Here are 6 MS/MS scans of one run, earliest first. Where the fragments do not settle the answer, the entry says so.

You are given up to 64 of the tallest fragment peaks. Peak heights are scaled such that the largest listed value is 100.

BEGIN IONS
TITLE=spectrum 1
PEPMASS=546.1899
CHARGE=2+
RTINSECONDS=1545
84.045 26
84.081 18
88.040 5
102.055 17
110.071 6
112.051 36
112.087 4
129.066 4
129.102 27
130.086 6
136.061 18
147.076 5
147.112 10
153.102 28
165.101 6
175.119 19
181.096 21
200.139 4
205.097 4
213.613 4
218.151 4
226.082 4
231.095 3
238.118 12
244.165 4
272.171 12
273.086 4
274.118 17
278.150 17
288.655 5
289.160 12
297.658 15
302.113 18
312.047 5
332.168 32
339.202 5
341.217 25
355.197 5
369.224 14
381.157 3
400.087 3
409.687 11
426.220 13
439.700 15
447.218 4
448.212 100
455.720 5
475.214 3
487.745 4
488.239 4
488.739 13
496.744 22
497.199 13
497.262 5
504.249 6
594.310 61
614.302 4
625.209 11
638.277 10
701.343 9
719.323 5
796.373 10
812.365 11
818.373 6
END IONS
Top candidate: S[Phospho]YS[Phospho]PAHNR 0.90 / SY[Phospho]S[Phospho]PAHNR 0.10
Annotated peaks for the first candidate: imm. H 110.071, imm. R-NH3 112.087, y(1) 175.119, y(2) 289.160, y(5)++ 297.658, y(6)-H3PO4++ 332.168, y(6)++ 381.157, b(3)-H3PO4 400.087, y(3) 426.220, precursor-H3PO4++ 497.199, y(4) 497.262, y(5) 594.310

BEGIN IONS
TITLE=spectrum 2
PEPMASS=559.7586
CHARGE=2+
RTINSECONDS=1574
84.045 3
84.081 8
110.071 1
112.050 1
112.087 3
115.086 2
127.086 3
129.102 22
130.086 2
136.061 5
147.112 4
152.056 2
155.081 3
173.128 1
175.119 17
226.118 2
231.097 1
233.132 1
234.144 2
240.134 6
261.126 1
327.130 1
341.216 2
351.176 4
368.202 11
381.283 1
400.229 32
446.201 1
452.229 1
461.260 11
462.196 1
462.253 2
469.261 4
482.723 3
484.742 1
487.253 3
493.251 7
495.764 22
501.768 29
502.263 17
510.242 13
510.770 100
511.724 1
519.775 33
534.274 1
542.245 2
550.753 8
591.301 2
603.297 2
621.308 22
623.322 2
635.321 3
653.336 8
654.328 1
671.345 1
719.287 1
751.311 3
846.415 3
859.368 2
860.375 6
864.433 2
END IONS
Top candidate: GPGRPSS[Phospho]PQR 0.65 / GPGRPS[Phospho]SPQR 0.35
Annotated peaks for the first candidate: imm. Q-NH3 84.045, imm. R-NH3 112.087, a(2) 127.086, b(2) 155.081, y(1) 175.119, int. PQ 226.118, b(5)++ 233.132, b(4)-NH3 351.176, b(4) 368.202, y(3) 400.229, y(8)++ 482.723, precursor-H3PO4++ 510.770, b(6)-H2O 534.274, precursor-H2O++ 550.753, b(7)-H3PO4 621.308, y(6)-H3PO4 653.336, b(7) 719.287, y(6) 751.311, b(9)-H3PO4 846.415

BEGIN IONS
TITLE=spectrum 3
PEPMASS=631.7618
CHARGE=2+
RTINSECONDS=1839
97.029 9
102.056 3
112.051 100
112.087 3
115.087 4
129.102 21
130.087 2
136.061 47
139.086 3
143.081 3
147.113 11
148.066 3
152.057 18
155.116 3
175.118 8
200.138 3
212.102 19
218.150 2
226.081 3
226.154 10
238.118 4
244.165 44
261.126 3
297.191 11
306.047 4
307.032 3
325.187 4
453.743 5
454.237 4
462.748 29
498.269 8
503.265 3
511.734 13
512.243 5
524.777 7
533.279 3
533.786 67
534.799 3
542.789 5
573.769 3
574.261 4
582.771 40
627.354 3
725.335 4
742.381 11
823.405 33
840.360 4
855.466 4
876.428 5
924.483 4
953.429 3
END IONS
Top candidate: AAS[Phospho]LDTRGS[Phospho]PK 0.90 / AAS[Phospho]LDT[Phospho]RGSPK 0.05
Annotated peaks for the first candidate: imm. R-NH3 112.087, a(2) 115.087, y(1)-H2O 129.102, y(1)-NH3 130.087, b(2) 143.081, y(1) 147.113, b(3)-H3PO4 212.102, y(2)-H2O 226.154, y(2) 244.165, b(4)-H3PO4 325.187, y(9)-H3PO4++ 511.734, precursor-H3PO4++ 582.771, y(6)-H3PO4 627.354, y(6) 725.335, y(7)-H3PO4 742.381, y(7) 840.360, y(8)-H3PO4 855.466

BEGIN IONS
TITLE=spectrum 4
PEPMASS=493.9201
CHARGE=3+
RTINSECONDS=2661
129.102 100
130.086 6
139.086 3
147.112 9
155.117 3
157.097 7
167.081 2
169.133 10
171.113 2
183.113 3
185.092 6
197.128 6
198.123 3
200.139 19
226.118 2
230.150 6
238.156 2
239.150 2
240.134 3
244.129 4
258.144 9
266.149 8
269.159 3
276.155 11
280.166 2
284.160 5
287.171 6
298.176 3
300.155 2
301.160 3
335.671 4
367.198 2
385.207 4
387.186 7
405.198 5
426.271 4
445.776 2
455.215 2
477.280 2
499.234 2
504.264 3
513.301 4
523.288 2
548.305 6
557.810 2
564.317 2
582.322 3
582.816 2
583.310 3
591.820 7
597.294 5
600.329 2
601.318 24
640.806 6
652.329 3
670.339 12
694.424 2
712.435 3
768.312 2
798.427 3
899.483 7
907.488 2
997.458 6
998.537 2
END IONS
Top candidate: AKSPVTKS[Phospho]PVEEK 0.99
Annotated peaks: y(1)-H2O 129.102, y(1)-NH3 130.086, y(1) 147.112, int. SP-CO 157.097, int. SP-H2O 167.081, int. PV-CO 169.133, b(2)-NH3 183.113, int. SP 185.092, int. PV 197.128, b(2) 200.139, int. TK 230.150, y(2)-H2O 258.144, b(3)-H2O 269.159, y(2) 276.155, int. PVT-H2O 280.166, b(6)-NH3++ 284.160, b(3) 287.171, int. PVT 298.176, y(5)++ 301.160, y(6)-H3PO4++ 335.671, b(4)-NH3 367.198, int. SPVT 385.207, y(3)-H2O 387.186, y(3) 405.198, int. PVTK 426.271, int. PVEE 455.215, y(8)++ 499.234, y(4) 504.264, y(10)-H3PO4++ 548.305, y(5)-H2O 583.310, y(11)-H3PO4++ 591.820, y(10)++ 597.294, y(5) 601.318, y(11)++ 640.806, y(6)-H3PO4 670.339, b(7)-H2O 694.424, b(7) 712.435, y(6) 768.312, y(7)-H3PO4 798.427, y(8)-H3PO4 899.483, y(8) 997.458, y(9)-H3PO4 998.537

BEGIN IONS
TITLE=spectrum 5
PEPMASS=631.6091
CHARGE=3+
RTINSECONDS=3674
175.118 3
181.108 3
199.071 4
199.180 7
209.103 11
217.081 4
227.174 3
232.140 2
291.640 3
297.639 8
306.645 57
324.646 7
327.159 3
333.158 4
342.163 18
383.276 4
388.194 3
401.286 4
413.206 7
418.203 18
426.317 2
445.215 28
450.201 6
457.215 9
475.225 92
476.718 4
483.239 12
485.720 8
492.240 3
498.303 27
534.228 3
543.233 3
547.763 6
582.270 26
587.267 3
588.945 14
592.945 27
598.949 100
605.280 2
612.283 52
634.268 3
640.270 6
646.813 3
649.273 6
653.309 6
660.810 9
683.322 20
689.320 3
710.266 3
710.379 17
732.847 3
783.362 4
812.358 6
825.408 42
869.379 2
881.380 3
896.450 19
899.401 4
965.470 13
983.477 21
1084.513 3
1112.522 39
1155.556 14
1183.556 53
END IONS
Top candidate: LLRDPDDASEAHGSS[Phospho]SR 0.35 / LLRDPDDASEAHGSSS[Phospho]R 0.35 / LLRDPDDASEAHGS[Phospho]SSR 0.25
Annotated peaks for the first candidate: y(1) 175.118, int. AH-CO 181.108, int. SE-H2O 199.071, a(2) 199.180, int. AH 209.103, int. SE 217.081, b(2) 227.174, y(6)-H3PO4++ 306.645, y(7)-H3PO4++ 342.163, b(3) 383.276, b(7)++ 413.206, y(4)-H3PO4 418.203, y(9)-H3PO4++ 450.201, y(5)-H3PO4 475.225, b(9)-H2O++ 483.239, y(10)-H3PO4++ 485.720, b(9)++ 492.240, b(4) 498.303, y(11)-H3PO4++ 543.233, b(10)-H2O++ 547.763, precursor-H3PO4+++ 598.949, y(6)-H3PO4 612.283, y(13)-H3PO4++ 649.273, b(12)++ 660.810, y(7)-H3PO4 683.322, b(13)++ 689.320, y(6) 710.266, b(6) 710.379, b(14)++ 732.847, y(8)-H3PO4 812.358, b(7) 825.408, b(8) 896.450, y(9)-H3PO4 899.401, b(9)-H2O 965.470, b(9) 983.477, b(10) 1112.522, a(11) 1155.556, b(11) 1183.556

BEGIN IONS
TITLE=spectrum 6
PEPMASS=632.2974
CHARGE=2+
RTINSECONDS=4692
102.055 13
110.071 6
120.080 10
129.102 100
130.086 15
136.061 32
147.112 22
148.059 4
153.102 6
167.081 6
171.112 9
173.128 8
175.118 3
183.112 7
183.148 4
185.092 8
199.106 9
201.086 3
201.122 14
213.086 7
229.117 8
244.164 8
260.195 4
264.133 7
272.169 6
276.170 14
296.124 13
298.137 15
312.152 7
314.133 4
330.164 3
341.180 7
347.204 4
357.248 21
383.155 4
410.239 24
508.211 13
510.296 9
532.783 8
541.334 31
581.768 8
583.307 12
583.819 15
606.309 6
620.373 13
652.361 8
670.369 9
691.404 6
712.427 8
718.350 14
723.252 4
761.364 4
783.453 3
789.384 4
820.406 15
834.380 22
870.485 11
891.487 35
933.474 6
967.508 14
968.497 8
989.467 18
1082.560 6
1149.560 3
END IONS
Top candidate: TPDS[Phospho]LEPSPLK 0.95
Annotated peaks: imm. E 102.055, y(1)-H2O 129.102, y(1)-NH3 130.086, y(1) 147.112, a(2) 171.112, b(2) 199.106, y(2) 260.195, b(3)-H2O 296.124, b(3) 314.133, y(3) 357.248, b(4)-H3PO4 383.155, y(10)-H3PO4++ 532.783, y(5) 541.334, y(10)++ 581.768, precursor-H3PO4++ 583.307, y(6)-H2O 652.361, y(6) 670.369, b(6) 723.252, y(7) 783.453, y(9)-H3PO4 967.508

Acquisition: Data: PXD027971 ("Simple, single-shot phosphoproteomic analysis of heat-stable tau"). The study's record names Macaca mulatta and Rattus norvegicus. Conditions of this sample: material: dorsolateral prefrontal cortex; time: 15.5 years of age; age group: young; extract: heat-stable fraction, TiO2 phosphopeptide enrichment. The sample was digested using trypsin. The mass spectrometer was Q Exactive.